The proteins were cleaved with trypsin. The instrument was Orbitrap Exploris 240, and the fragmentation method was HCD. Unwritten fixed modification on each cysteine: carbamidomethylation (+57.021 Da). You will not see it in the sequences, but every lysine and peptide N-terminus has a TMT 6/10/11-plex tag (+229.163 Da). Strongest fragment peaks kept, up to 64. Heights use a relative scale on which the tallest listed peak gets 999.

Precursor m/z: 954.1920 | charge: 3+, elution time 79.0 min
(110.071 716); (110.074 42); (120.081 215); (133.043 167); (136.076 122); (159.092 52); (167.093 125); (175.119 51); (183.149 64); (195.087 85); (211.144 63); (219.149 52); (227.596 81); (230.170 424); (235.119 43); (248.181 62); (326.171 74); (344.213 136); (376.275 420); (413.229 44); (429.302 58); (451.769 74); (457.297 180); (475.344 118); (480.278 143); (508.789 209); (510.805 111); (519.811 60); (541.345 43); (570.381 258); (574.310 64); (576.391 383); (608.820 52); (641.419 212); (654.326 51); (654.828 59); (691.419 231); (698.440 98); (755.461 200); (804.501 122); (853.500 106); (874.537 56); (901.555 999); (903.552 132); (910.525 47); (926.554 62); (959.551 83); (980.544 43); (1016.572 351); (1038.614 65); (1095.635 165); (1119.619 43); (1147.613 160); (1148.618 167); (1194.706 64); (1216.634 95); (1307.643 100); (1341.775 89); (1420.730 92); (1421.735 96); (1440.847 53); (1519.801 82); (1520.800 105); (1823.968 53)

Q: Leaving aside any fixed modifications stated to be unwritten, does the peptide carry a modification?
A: None.

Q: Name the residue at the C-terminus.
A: Lysine (K).

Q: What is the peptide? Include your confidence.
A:
1. NLLAGGFGGMCLVFVGHPLDTVK, probability 99%

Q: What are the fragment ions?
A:
376.28  y_1+
475.34  y_2+
576.39  y_3+
691.42  y_4+
804.50  y_5+
901.56  y_6+
1038.61  y_7+
519.81  y_7++
1095.64  y_8+
1194.71  y_9+
1341.78  y_10+
1440.85  y_11+
344.21  b_1+
457.30  b_2+
570.38  b_3+
641.42  b_4+
698.44  b_5+
755.46  b_6+
959.55  b_8+
1016.57  b_9+
1147.61  b_10+
1307.64  b_11+
1420.73  b_12+
1519.80  b_13+
510.81  y_7-H2O++
429.30  a_2+
1119.62  a_10+
167.09  GH-CO internal
183.15  PL-CO internal
195.09  GH internal
211.14  PL internal
235.12  HP internal
326.17  PLD internal
110.07  immonium H
120.08  immonium F
133.04  immonium C(cam)
230.17  tag ion
1148.62  b_10+ M+1
1421.74  b_12+ M+1
1520.80  b_13+ M+1

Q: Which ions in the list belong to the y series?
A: y1, y2, y3, y4, y5, y6, y7, y8, y9, y10 and y11.